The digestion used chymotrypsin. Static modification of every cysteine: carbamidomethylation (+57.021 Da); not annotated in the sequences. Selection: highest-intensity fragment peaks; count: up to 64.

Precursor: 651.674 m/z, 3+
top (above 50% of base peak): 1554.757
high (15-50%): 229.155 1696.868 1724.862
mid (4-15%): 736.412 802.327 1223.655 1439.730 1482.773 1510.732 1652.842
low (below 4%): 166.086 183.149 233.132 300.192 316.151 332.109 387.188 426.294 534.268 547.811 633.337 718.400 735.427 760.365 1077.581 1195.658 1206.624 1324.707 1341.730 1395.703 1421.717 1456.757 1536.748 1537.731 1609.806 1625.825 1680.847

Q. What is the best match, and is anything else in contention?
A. LRREPTPPFETDDVAPL
ID confidence: confident

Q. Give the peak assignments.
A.
mz,ion
229.155,y_2
300.192,y_3
332.109,TDD internal
426.294,b_3
547.811,b_9++
735.427,b_6-H2O
736.412,b_6-NH3
1077.581,b_9-NH3
1195.658,a_10
1206.624,b_10-NH3
1223.655,b_10
1324.707,b_11
1421.717,b_12-H2O
1439.730,b_12
1536.748,b_13-H2O
1537.731,b_13-NH3
1554.757,b_13
1696.868,a_15
1724.862,b_15

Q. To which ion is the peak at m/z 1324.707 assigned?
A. The peak at m/z 1324.707 belongs to b_11, i.e. the first 11 residues (LRREPTPPFET), charge 1+.

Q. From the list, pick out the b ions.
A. b3, b9, b10, b11, b12, b13 and b15.

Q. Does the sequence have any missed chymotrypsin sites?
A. The enzyme failed to cut after L1 and F9, giving a count of 2.

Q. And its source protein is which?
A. Reticulon-like protein (ret-1, G5EDI2), residues 2948 to 2964.